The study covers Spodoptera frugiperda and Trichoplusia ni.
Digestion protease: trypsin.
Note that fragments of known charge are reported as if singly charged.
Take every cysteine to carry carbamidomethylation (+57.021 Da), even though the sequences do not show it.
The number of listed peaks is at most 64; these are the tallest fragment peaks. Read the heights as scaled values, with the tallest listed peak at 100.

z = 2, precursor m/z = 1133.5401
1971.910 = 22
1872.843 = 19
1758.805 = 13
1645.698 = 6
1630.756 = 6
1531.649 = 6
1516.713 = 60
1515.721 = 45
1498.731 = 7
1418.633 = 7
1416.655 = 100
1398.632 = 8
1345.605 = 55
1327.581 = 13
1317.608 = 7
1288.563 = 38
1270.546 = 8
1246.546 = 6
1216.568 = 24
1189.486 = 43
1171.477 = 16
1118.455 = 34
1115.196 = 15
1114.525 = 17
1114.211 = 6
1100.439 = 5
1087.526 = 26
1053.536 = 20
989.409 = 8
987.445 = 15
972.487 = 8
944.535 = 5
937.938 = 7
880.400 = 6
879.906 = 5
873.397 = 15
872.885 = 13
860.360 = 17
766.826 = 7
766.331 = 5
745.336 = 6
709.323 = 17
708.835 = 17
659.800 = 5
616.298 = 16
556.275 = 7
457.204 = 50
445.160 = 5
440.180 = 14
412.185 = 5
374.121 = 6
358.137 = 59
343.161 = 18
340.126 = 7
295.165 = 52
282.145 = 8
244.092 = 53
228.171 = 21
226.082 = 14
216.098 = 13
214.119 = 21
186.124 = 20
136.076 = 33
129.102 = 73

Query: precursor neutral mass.
2265.066 Da. Working: subtract the proton mass 1.00728 from the m/z, then multiply by 2.

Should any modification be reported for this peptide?
The answer is no.

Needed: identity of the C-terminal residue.
Residue: leucine or isoleucine (L/I).

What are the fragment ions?
136.076: Imm-Y | 228.171: b2 | 295.165: y2 | 340.126: internal-NEN-H2O | 343.161: internal-VNE | 358.137: internal-NEN | 374.121: internal-EDE | 445.160: internal-DEEA | 457.204: internal-VNEN | 616.298: internal-PTTTSQ | 708.835: b13++ | 879.906: b16++ | 972.487: b9 | 1087.526: b10 | 1216.568: b11 | 1345.605: b12 | 1398.632: b13-H2O | 1416.655: b13 | 1515.721: b14 | 1516.713: b14 13C | 1758.805: b16 | 1872.843: b17 | 1971.910: b18

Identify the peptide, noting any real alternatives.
{"VKPTTTSQEDEEAVNENVYI": "almost certain"}

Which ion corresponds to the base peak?
Assignment for m/z 1416.655: b13, i.e. the first 13 residues (VKPTTTSQEDEEA), charge 1+.